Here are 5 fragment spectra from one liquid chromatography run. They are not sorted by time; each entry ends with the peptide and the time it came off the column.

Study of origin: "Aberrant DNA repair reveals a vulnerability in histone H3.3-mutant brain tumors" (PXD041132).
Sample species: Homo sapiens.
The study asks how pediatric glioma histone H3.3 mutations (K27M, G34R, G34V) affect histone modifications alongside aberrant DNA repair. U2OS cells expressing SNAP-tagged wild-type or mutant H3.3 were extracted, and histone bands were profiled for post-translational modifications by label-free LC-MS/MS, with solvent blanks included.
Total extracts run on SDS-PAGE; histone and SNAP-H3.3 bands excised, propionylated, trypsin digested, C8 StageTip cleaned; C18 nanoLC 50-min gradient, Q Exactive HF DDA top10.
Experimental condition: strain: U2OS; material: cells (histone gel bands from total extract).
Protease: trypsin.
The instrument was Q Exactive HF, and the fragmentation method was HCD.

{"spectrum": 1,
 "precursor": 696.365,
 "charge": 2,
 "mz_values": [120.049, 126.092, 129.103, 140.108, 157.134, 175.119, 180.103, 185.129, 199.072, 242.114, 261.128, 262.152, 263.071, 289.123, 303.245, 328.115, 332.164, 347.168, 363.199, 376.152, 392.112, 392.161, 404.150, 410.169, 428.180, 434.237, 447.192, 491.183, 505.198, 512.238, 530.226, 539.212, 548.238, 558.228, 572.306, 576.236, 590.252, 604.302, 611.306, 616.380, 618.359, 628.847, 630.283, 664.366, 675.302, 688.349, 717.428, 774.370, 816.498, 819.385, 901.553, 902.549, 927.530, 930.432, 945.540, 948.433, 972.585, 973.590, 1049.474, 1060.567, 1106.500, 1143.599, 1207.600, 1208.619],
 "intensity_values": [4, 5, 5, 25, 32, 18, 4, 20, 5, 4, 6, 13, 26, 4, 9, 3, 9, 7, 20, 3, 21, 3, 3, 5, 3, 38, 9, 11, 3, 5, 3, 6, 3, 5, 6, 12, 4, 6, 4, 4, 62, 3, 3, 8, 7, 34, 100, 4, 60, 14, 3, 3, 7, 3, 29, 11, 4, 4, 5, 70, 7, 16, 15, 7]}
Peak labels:
- y1+ +R, 175.119
- y2+ +S, 262.152
- y3+ +T, 363.199
- y4+ +A, 434.237
- y5+ +K[+56.0262], 618.359
- y6+ +V, 717.428
- y7+ +V, 816.498
- y8+ +E, 945.540
- y9+ +D, 1060.567
- y10+ +M[+15.9949], 1207.600
- y10++, 604.302
- b2+ +AL, 185.129
- b3+ +M[+15.9949], 332.164
- b4+ +D, 447.192
- b5+ +E, 576.236
- b6+ +V, 675.302
- b7+ +V, 774.370
- y8-H2O+, 927.530
- y10-CH4SO+, 1143.599
- y10-CH4SO++, 572.306
- b5-CH4SO+, 512.238
- b5-H2O+, 558.228
- b6-CH4SO+, 611.306
- a2+, 157.134
- a5+, 548.238
- p-CH4SO++, 664.366
- int(LM[+15.9949]), 261.128
- int(M[+15.9949]D), 263.071
- int(LM[+15.9949]D), 376.152
- int(M[+15.9949]DE), 392.112
- int(M[+15.9949]DEV), 491.183
- int(LM[+15.9949]DE), 505.198
Proposed peptides: {"ALM[+15.9949]DEVVK[+56.0262]ATSR": 0.90}
Retention time: 46.3 min

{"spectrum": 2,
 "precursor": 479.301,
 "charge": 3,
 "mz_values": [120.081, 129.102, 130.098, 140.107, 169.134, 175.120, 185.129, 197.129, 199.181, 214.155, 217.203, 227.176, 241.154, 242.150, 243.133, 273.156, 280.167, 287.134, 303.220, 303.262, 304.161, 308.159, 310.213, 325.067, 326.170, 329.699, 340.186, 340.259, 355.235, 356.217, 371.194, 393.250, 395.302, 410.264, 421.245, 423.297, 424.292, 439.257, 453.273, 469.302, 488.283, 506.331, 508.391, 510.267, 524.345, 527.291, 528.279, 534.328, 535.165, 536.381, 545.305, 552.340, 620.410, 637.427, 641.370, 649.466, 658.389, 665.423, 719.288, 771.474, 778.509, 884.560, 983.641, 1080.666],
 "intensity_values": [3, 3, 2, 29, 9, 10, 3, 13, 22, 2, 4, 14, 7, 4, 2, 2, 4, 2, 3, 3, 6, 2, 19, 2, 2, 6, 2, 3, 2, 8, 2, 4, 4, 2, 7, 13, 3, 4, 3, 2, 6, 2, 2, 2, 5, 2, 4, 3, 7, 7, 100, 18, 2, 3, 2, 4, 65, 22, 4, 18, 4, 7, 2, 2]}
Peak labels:
- y1+ +R, 175.120
- y2+ +E, 304.161
- y3+ +K[+56.0262], 488.283
- y4+ +G, 545.305
- y4++, 273.156
- y5+ +L, 658.389
- y5++, 329.699
- y6+ +L, 771.474
- y7+ +L, 884.560
- b2+ +LL, 227.176
- b3+ +E, 356.217
- b4+ +P, 453.273
- b5+ +V, 552.340
- b6+ +L, 665.423
- b7+ +L, 778.509
- y2-NH3+, 287.134
- y4-H2O+, 527.291
- y4-NH3+, 528.279
- b5-H2O+, 534.328
- a2+, 199.181
- a5+, 524.345
- a6+, 637.427
- int(PV-CO), 169.134
- int(PV), 197.129
- int(GK[+56.0262]-CO), 214.155
- int(GK[+56.0262]), 242.150
- int(LE), 243.133
- int(EPV-H2O), 308.159
- int(PVL), 310.213
- int(EPV), 326.170
- int(LEP), 340.186
- int(LLL), 340.259
- int(LGK[+56.0262]), 355.235
- int(GK[+56.0262]E), 371.194
- int(PVLL), 423.297
- int(LEPV), 439.257
- int(PVLLL), 536.381
Proposed peptides: {"LLEPVLLLGK[+56.0262]ER": 0.90}
Retention time: 64.7 min

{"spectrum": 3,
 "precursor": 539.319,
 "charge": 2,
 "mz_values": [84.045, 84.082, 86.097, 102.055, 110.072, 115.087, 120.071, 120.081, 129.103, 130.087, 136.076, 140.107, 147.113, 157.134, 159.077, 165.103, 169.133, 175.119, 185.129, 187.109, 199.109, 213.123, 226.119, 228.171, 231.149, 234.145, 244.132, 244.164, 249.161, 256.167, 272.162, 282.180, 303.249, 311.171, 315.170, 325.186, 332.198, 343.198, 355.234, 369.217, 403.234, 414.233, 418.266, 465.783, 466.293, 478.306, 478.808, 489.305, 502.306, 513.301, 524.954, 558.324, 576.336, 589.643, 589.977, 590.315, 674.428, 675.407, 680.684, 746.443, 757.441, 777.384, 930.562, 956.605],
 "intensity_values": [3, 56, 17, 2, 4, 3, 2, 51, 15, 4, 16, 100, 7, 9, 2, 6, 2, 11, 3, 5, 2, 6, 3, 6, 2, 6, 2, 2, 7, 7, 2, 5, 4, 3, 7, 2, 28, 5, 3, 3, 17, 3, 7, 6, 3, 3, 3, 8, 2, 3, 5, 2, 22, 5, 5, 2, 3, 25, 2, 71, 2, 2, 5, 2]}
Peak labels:
- y1+ +K, 147.113
- y2+ +S, 234.145
- y3+ +K[+56.0262], 418.266
- y4+ +A, 489.305
- y5+ +S, 576.336
- y6+ +V, 675.407
- y7+ +A, 746.443
- y8+ +K[+56.0262], 930.562
- y8++, 465.783
- b2+ +FK[+56.0262], 332.198
- b3+ +A, 403.234
- b4+ +V, 502.306
- y1-H2O+, 129.103
- y1-NH3+, 130.087
- y5-H2O+, 558.324
- b2-NH3+, 315.170
- b7-NH3++, 414.233
- int(SA), 159.077
- int(VS), 187.109
- int(K[+56.0262]A-CO), 228.171
- int(K[+56.0262]S-CO), 244.164
- int(K[+56.0262]A), 256.167
- int(K[+56.0262]S), 272.162
- int(SAK[+56.0262]-H2O), 325.186
- int(SAK[+56.0262]), 343.198
- int(K[+56.0262]AV), 355.234
- imm K-NH3, 84.082
- imm F, 120.081
Proposed peptides: {"FK[+56.0262]AVSAK[+56.0262]SK": 0.90}
Retention time: 41.0 min

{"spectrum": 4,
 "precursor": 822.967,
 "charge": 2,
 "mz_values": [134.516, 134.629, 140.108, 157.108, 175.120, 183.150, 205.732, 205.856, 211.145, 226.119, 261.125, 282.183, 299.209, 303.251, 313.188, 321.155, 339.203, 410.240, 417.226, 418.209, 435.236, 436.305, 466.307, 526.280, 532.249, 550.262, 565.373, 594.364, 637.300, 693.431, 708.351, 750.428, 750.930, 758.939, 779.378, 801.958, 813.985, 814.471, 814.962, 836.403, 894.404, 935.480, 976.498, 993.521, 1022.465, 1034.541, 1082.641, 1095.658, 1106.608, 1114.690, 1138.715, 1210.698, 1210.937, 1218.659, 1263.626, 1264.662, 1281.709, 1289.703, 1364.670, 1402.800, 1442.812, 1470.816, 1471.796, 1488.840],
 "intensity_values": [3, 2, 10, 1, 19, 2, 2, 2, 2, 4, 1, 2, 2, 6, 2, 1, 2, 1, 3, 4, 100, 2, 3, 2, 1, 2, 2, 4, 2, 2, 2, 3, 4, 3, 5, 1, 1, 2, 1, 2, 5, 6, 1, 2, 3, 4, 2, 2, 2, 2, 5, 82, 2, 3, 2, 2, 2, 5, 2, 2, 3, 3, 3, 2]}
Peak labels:
- y1+ +R, 175.120
- y3+ +PY, 435.236
- y4+ +D, 550.262
- y12++, 758.939
- b3+ +GAP, 226.119
- b4+ +L, 339.203
- b5+ +A, 410.240
- b6+ +K[+56.0262], 594.364
- b7+ +V, 693.431
- b10+ +VFR, 1095.658
- b11+ +D, 1210.698
- b13+ +PY, 1470.816
- y1-H2O+, 157.108
- y2-NH3+, 321.155
- y3-H2O+, 417.226
- y3-NH3+, 418.209
- y4-H2O+, 532.249
- y6-NH3+, 836.403
- y7-NH3+, 935.480
- y8-NH3+, 1034.541
- y9-NH3+, 1218.659
- y10-NH3+, 1289.703
- y11-NH3+, 1402.800
- y12-NH3++, 750.428
- a13+, 1442.812
- int(PL-CO), 183.150
- int(PL), 211.145
- int(PY), 261.125
- int(APL), 282.183
- int(PLAK[+56.0262]), 466.307
- int(PLAK[+56.0262]V), 565.373
- y12-NH3++ isotope, 750.930
Proposed peptides: {"GAPLAK[+56.0262]VVFRDPYR": 0.90}
Retention time: 57.3 min

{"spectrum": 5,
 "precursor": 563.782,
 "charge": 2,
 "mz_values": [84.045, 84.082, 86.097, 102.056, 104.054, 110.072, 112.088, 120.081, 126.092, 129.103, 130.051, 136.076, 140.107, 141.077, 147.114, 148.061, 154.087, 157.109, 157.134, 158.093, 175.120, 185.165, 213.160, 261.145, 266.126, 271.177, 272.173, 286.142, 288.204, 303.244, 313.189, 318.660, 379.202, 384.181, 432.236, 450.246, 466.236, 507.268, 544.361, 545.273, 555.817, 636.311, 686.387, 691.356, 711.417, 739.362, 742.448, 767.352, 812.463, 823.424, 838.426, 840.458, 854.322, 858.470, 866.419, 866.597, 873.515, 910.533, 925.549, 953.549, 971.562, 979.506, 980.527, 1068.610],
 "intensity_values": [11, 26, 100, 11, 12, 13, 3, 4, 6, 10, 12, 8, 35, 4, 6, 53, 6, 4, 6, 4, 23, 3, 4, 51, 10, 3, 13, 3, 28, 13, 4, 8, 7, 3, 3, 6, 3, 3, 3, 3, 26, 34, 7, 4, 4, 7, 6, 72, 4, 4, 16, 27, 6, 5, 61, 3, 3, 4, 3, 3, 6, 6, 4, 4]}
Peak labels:
- y1+ +E, 148.061
- y2+ +L, 261.145
- b2+ +HQ, 266.126
- b3+ +K[+56.0262], 450.246
- b4+ +G, 507.268
- b5+ +E, 636.311
- b5++, 318.660
- b6+ +M, 767.352
- b6++, 384.181
- b7+ +V, 866.419
- b8+ +L, 979.506
- y1-H2O+, 130.051
- b3-H2O+, 432.236
- a6+, 739.362
- a7+, 838.426
- int(VL-CO), 185.165
- int(VL), 213.160
- int(QK[+56.0262]), 313.189
- imm E-H2O, 84.045
- imm L/I, 86.097
- imm E, 102.056
- imm M, 104.054
- imm H, 110.072
Proposed peptides: {"HQK[+56.0262]GEMVLE": 0.90}
Retention time: 45.7 min